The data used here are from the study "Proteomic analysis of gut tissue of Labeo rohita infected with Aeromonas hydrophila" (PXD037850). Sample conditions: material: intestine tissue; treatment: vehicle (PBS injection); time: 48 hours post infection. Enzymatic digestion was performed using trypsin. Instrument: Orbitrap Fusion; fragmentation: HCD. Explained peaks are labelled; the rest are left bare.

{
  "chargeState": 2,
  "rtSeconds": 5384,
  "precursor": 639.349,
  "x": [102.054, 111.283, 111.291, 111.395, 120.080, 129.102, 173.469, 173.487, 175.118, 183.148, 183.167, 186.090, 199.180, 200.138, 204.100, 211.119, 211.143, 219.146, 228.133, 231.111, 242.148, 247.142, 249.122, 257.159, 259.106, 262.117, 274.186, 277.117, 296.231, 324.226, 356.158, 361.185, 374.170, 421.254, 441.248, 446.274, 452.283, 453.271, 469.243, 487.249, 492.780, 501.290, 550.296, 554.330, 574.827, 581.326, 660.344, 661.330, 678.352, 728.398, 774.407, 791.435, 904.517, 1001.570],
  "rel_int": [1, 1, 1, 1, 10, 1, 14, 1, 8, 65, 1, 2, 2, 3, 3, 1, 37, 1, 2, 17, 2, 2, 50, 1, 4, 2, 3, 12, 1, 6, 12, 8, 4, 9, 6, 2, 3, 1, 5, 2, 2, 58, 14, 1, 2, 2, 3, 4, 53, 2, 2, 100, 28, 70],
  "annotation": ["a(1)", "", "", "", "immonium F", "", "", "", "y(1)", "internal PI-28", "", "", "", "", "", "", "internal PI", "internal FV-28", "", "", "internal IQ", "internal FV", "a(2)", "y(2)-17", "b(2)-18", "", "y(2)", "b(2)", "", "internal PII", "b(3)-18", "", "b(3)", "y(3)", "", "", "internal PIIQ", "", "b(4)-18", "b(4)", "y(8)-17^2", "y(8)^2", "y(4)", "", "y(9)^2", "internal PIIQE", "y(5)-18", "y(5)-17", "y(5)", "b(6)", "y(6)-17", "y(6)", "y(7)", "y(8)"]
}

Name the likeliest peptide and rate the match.
EFPIIQEFVR
ID confidence: 99%

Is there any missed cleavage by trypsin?
There are none.